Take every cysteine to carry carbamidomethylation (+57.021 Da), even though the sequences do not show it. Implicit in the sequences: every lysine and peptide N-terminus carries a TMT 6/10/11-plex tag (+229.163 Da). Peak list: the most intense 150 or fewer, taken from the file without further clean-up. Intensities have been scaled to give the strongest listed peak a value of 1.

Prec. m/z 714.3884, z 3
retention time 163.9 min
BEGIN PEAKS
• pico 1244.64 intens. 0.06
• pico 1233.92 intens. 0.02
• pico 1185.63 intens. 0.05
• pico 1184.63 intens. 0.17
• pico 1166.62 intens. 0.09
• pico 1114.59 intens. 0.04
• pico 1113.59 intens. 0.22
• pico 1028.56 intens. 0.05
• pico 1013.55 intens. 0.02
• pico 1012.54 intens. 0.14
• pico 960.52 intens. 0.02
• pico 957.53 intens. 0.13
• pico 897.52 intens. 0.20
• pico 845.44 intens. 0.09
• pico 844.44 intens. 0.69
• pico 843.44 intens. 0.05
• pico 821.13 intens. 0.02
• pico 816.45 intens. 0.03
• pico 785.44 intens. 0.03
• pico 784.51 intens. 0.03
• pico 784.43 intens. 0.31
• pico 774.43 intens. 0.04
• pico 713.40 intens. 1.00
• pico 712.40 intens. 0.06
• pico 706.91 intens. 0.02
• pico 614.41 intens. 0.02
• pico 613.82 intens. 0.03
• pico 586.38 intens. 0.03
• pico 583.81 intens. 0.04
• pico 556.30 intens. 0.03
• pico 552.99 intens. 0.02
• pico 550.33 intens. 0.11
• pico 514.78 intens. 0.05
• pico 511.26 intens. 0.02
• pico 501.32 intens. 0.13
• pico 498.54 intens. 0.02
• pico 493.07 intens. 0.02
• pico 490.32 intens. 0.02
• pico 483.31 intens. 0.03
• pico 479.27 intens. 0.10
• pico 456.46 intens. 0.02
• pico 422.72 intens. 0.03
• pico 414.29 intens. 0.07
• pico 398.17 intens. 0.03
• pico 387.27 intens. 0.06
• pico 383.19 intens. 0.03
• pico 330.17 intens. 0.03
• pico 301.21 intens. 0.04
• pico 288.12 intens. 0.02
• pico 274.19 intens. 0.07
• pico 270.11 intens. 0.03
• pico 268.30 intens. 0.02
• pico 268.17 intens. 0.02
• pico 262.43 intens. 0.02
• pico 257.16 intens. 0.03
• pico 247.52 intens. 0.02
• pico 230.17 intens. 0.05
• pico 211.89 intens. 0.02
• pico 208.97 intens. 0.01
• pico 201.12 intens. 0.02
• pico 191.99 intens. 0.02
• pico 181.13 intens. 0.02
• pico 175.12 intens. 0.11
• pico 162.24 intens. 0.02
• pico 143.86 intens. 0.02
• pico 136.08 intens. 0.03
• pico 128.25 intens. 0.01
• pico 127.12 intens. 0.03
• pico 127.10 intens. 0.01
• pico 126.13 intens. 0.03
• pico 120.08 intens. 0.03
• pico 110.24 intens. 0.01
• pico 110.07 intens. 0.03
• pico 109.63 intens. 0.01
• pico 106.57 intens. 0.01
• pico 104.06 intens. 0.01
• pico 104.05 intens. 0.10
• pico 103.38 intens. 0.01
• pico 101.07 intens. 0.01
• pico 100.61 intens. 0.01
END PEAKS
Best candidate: ALSPDMLATDLAYYLVR
Match probability: 0.99
Close rivals: none found
Mods: only the fixed ones
Molecular formula: C95[13C]4H158N21[15N]O28S
Calculated monoisotopic mass: 2140.1441 Da
Error: -0.3 ppm
Bonds covered: 13 of 16
From protein: Argininosuccinate lyase (ASL, A0ABI7XXS6)
Species: Felis catus
Observed mass: 2140.143 Da
Identified fragments: b6 at 844.44, y6 at 784.43, y9 at 1113.59, y7 at 897.52, y10 at 1184.63, y8 at 1012.54, b7 at 957.53, b3 at 501.32, y1 at 175.12, y4 at 550.33, imm(M) at 104.05, b6 iso1 at 845.44, y10-18 at 1166.62, b2 at 414.29, y2 at 274.19, b10 at 1244.64, y3 at 387.27, b8 at 1028.56, cleaved tag at 230.17, y10 iso1 at 1185.63, b1 at 301.21, y9 iso1 at 1114.59, y10-18^2+ at 583.81, tag reporter at 126.13, internal-ATD-18 at 270.11, y6 iso1 at 785.44, imm(Y) at 136.08, tag reporter at 127.12, internal-AYY at 398.17, internal-TDL at 330.17, b3-18 at 483.31, a6 at 816.45, y2-17 at 257.16, y8 iso1 at 1013.55, internal-LAYY at 511.26, internal-ATD at 288.12, internal-LS at 201.12

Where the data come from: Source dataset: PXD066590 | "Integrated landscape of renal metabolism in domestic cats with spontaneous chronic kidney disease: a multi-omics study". Organism: Felis catus. The sample: material: kidney medulla. Protease: trypsin. Acquired on Orbitrap Fusion Lumos.